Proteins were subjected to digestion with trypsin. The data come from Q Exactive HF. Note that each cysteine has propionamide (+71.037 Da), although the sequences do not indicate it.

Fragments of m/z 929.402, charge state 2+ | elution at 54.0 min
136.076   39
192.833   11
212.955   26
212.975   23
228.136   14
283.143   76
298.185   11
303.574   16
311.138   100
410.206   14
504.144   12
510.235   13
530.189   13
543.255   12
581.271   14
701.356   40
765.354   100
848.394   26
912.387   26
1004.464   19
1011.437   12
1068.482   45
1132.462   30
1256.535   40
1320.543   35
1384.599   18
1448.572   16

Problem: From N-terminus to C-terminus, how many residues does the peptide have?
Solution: The peptide is 16 residues long.

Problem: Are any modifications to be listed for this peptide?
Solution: Yes, this peptide has oxidation on M9 and oxidation on M14.

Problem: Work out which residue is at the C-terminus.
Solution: Arginine, R.

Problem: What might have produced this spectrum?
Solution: {"YFVQGMGYM(+15.99)PSASM(+15.99)TR": "99%"}

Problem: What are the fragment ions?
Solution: 510.235 y4 | 581.271 y5 | 765.354 y7 | 912.387 y8 | 1132.462 y10 | 1320.543 y12 | 1448.572 y13 | 311.138 b2 | 410.206 b3 | 701.356 y7-CH4SO | 848.394 y8-CH4SO | 1068.482 y10-CH4SO | 1256.535 y12-CH4SO | 1384.599 y13-CH4SO | 283.143 a2 | 136.076 immonium Y

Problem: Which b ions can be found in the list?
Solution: b2 and b3.

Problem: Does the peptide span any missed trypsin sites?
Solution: Missed sites: 0.